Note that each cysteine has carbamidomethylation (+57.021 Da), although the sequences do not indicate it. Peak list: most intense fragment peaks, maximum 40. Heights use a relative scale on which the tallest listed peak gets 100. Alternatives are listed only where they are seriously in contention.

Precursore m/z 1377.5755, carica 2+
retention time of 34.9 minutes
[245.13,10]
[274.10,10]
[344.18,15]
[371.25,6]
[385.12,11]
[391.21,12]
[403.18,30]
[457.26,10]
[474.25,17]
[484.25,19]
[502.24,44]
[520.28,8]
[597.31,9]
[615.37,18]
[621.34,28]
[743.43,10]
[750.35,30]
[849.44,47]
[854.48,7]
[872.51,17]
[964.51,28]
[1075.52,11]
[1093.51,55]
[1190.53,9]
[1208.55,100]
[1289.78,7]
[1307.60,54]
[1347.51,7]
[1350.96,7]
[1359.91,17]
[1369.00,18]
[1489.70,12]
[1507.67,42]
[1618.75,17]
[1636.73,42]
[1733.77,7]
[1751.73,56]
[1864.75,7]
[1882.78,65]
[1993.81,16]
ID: SADEVIQEMDEEAVDEDVETERES
Certainty: 0.99
PTMs: none; Molecular formula: C109H172N28O53S; Monoisotopic mass: 2753.1345 Da; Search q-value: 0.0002; Neutral mass: 2753.136 Da; Order taken from the database: S1-D3, E12-A13, R22-S24
Fragment annotation: 1208.55 y10, 1882.78 y16, 1751.73 y15, 1093.51 y9, 1307.60 y11, 849.44 y7, 502.24 b5, 1636.73 y14, 1507.67 y13, 403.18 b4, 750.35 y6, 964.51 y8, 621.34 y5, 484.25 b5-H2O, 615.37 b6, 1618.75 y14-H2O, 474.25 a5, 872.51 b8, 1993.81 y17-H2O, 391.21 y3, 1489.70 y13-H2O, 1075.52 y9-H2O, 385.12 b4-H2O, 274.10 b3, 743.43 b7, 597.31 b6-H2O, 1190.53 y10-H2O, 520.28 y4, 1733.77 y15-H2O, 854.48 b8-H2O, 1864.75 y16-H2O

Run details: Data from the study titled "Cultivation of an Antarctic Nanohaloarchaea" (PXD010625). Recorded for this sample: run type: fraction series; organism: Candidatus Nanohaloarchaeum antarcticus with Halorubrum lacusprofundi (enrichment co-culture); material: cells (whole cell protein extract); extract: SDS-PAGE gel slice, in-gel trypsin digest; fraction: gel slice below 52 kDa. Proteins were proteolysed with trypsin. Instrument of acquisition: Orbitrap Fusion Lumos. Fragment m/z values are accurate only to about 0.5.